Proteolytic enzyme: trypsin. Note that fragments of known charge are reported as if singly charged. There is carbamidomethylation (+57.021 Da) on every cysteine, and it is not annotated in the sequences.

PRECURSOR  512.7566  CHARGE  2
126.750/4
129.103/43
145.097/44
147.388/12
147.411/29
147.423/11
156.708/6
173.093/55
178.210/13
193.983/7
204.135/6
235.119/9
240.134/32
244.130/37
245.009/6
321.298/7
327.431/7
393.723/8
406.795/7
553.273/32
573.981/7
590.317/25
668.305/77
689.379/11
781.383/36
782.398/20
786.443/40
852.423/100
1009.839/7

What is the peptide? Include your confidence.
- TAALDYSQR: 99%

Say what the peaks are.
145.097 -> a(2) | 173.093 -> b(2) | 244.130 -> b(3) | 553.273 -> y(4) | 668.305 -> y(5) | 781.383 -> y(6) | 852.423 -> y(7)